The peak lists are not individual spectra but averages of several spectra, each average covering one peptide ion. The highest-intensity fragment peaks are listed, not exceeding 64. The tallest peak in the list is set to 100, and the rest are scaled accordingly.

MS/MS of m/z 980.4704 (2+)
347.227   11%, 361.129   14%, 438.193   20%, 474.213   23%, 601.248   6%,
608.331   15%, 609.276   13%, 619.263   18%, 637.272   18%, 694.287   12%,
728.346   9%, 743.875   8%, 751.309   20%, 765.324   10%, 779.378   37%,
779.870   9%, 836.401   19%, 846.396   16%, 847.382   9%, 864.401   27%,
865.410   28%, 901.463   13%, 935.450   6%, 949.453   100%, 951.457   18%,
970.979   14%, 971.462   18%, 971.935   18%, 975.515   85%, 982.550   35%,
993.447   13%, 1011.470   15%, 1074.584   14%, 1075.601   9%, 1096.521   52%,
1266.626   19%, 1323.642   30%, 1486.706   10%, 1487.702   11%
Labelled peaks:
347.227 y3
361.129 b4
474.213 b5
608.331 y5
609.276 a6
619.263 b6-H2O
637.272 b6
694.287 b7
751.309 b8
836.401 a9
846.396 b9-H2O
864.401 b9
865.410 b9 M+1
949.453 y8
971.462 precursor-H2O^2+
971.935 precursor-NH3^2+
993.447 b10-H2O
1011.470 b10
1096.521 y9
1266.626 y11
1323.642 y12
1486.706 y13
1487.702 y13 M+1
Assignment: GSESIYGGIFPDENFTVK - 0.99
Mods: none
Elemental formula: C89H130N20O30
Monoisotopic mass: 1958.9262 Da
Backbone bonds with an ion: 9 of 17
Order taken from the database: G1-S4, P11-E13, N14-F15, T16-K18

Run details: organism=Zea mays. MS/MS fragmentation: CID.